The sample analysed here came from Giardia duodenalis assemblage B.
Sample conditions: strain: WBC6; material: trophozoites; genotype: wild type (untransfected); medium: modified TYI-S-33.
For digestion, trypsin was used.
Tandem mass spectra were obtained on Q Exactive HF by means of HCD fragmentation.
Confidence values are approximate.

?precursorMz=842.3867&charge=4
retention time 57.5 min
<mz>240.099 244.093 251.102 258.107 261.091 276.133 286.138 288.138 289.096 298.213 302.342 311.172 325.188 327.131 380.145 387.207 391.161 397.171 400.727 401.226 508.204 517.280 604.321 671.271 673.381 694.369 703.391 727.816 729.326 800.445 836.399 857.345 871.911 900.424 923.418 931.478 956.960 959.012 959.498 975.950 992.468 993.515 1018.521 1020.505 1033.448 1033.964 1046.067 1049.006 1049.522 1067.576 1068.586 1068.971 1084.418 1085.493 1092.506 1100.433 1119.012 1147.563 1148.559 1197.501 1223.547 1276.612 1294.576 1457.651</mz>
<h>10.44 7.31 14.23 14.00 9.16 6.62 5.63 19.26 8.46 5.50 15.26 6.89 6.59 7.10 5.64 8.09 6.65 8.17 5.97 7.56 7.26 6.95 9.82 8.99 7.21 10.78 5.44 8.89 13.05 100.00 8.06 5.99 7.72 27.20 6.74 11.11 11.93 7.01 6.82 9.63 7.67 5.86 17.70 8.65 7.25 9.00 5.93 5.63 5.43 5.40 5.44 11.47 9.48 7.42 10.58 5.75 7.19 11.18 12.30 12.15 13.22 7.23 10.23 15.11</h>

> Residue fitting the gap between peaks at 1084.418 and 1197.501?
The distance between the peaks is 113.083, which fits the residue mass of leucine or isoleucine (L/I), 113.084.

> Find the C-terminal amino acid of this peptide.
Lysine, written K.

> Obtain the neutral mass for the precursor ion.
Using (m/z − 1.00728) × 4, the mass is 3365.518 Da.

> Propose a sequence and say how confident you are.
* MEQYSDKSDIWALGATIYAMC(cam)MQRPLC(cam)K	90%

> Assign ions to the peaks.
m/z 517.280: y(4)
m/z 673.381: y(5)
m/z 401.226: y(6)²⁺
m/z 1092.506: y(8)
m/z 1223.547: y(9)
m/z 1294.576: y(10)
m/z 1457.651: y(11)
m/z 729.326: y(11)²⁺
m/z 836.399: y(13)²⁺
m/z 871.911: y(14)²⁺
m/z 900.424: y(15)²⁺
m/z 956.960: y(16)²⁺
m/z 992.468: y(17)²⁺
m/z 261.091: b(2)
m/z 1084.418: b(9)
m/z 1197.501: b(10)
m/z 727.816: b(12)²⁺
m/z 508.204: internal EQYS

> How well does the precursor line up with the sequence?
Compared with the calculated m/z (842.3917), the error amounts to -5.9 ppm.

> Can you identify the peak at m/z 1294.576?
m/z 1294.576 = y(10); the last 10 residues (AMCMQRPLCK), charge 1+.

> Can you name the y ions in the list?
y4, y5, y6, y8, y9, y10, y11, y13, y14, y15, y16 and y17.

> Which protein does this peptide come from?
Kinase/ NEK / Serine/threonine protein kinase (QR46_3058, A0A132NTF3), residues 199 to 226.